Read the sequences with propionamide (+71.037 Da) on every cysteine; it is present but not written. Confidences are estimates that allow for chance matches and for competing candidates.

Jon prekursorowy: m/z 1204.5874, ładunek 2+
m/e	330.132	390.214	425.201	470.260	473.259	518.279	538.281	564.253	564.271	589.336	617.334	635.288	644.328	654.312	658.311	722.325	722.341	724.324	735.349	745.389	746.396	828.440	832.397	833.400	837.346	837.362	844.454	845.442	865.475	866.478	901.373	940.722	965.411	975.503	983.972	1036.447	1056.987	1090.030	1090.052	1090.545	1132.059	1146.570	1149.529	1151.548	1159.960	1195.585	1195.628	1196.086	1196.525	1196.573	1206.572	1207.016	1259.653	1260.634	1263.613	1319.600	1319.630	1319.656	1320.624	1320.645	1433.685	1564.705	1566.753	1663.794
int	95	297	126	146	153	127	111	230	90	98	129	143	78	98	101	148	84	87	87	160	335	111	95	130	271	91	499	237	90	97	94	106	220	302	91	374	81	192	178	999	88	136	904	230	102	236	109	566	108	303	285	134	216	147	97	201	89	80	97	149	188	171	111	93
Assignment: VEQLFQVMNGILAQDSACSQR
Probability: 99%
Error: -0.9 ppm | Share of listed intensity explained: 57% | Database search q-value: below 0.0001 | Protein's organism: Homo sapiens | Observed mass: 2407.160 Da
Fragment annotation: 390.214 y3; 564.253 y4; 635.288 y5; 722.325 y6; 837.346 y7; 965.411 y8; 1036.447 y9; 1149.529 y10; 1319.630 y12; 1433.685 y13; 1564.705 y14; 1663.794 y15; 832.397 y15++; 1090.545 y19++; 470.260 b4; 617.334 b5; 745.389 b6; 844.454 b7; 975.503 b8; 1146.570 b10; 1259.653 b11; 589.336 a5; 1195.585 p-H2O++; 1196.086 p-NH3++; 1320.624 y12 isotope

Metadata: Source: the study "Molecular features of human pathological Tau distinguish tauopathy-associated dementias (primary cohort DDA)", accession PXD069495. The biological source of the sample is Homo sapiens. Peptides were generated by digestion with trypsin. Recorded on timsTOF Pro.